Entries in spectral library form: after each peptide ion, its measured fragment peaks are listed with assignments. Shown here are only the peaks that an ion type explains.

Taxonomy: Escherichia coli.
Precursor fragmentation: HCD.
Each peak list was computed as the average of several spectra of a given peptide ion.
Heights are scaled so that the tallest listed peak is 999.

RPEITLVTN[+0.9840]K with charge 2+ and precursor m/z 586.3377
<pre>
84.045 (104) (imm(E-H2O))
84.081 (444) (imm(K-NH3))
86.097 (999) (imm(L/I))
101.108 (60) (imm(K))
102.055 (87) (imm(E))
112.087 (57) (imm(R-NH3))
129.102 (863) (y1-H2O)
130.086 (399) (y1-NH3)
147.113 (895) (y1)
173.129 (55) (int VT-CO)
183.113 (71) (int VT-H2O)
201.123 (105) (int VT)
244.129 (219) (y2-H2O)
245.113 (122) (y2-NH3)
254.161 (67) (b2)
262.139 (866) (y2)
345.177 (151) (y3-H2O)
346.708 (59) (b6-H2O²⁺)
363.187 (622) (y3)
383.201 (83) (b3)
462.256 (83) (y4)
577.333 (246) (precursor-H2O²⁺)
579.325 (60) (b5-H2O)
597.336 (139) (b5)
682.423 (122) (a6)
710.419 (509) (b6)
781.493 (328) (a7)
809.487 (613) (b7)
882.542 (135) (a8)
892.528 (93) (b8-H2O)
910.535 (300) (b8)
1025.561 (259) (b9)
</pre>
P(correct): 99%

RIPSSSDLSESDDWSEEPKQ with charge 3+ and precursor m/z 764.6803
<pre>
159.092 (392) (imm(W))
183.113 (64) (int LS-H2O)
201.124 (90) (int LS)
203.067 (52) (int SD)
211.145 (67) (int IP)
226.155 (724) (int PK)
242.198 (93) (a2)
270.193 (237) (b2)
272.125 (61) (int PSS)
275.172 (179) (y2)
318.093 (76) (int SDD)
355.198 (108) (y3-NH3)
372.225 (999) (y3)
463.241 (80) (b9-H2O²⁺)
472.247 (72) (b9²⁺)
474.183 (54) (int PSSSD)
483.258 (154) (y4-H2O)
501.271 (114) (y4)
527.764 (56) (b10-H2O²⁺)
541.310 (59) (b5)
628.341 (69) (b6)
630.311 (106) (y5)
699.339 (60) (y6-H2O)
717.343 (361) (y6)
743.369 (924) (b7)
788.351 (67) (b14²⁺)
856.454 (394) (b8)
903.420 (173) (y7)
925.477 (173) (b9-H2O)
943.487 (208) (b9)
1018.448 (115) (y8)
1044.527 (56) (a10)
1072.527 (240) (b10)
1133.475 (127) (y9)
1220.509 (209) (y10)
1274.588 (80) (b12)
1349.546 (67) (y11)
1389.616 (384) (b13)
1436.583 (81) (y12)
</pre>
P(correct): 99%

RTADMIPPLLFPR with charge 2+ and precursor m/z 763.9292
<pre>
112.087 (77) (imm(R-NH3))
120.081 (305) (imm(F))
157.109 (143) (y1-H2O)
175.119 (209) (y1)
255.145 (280) (y2-NH3)
272.172 (151) (y2)
393.203 (78) (b7²⁺)
402.213 (96) (y3-NH3)
427.194 (147) (b4-NH3)
444.221 (999) (b4)
575.261 (74) (b5)
660.350 (73) (a6)
688.345 (242) (b6)
754.926 (200) (precursor-H2O²⁺)
755.419 (817) (precursor-NH3²⁺)
822.487 (74) (y7-NH3)
839.515 (345) (y7)
952.605 (83) (y8)
995.536 (126) (b9)
1083.639 (795) (y9)
1108.621 (150) (b10)
1227.695 (93) (a11)
1255.689 (159) (b11)
1370.754 (159) (y12)
</pre>
P(correct): 99%

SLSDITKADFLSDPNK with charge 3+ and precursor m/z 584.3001
<pre>
129.102 (241) (y1-H2O)
130.086 (43) (y1-NH3)
147.113 (68) (y1)
173.128 (999) (a2)
183.113 (300) (b2-H2O)
187.071 (174) (int AD)
187.144 (62) (int IT-CO)
201.123 (548) (b2)
203.066 (33) (int SD)
212.102 (113) (int PN)
215.139 (46) (int IT)
229.118 (111) (int DI)
230.150 (85) (int TK)
261.156 (61) (y2)
334.139 (35) (int ADF)
340.196 (41) (y3-H2O)
341.184 (64) (y3-NH3)
358.208 (448) (y3)
417.198 (49) (int SDIT)
560.267 (86) (y5)
673.354 (64) (y6)
775.887 (51) (y14²⁺)
820.418 (43) (y7)
935.443 (47) (y8)
1006.479 (98) (y9)
1134.576 (40) (y10)
</pre>
P(correct): 99%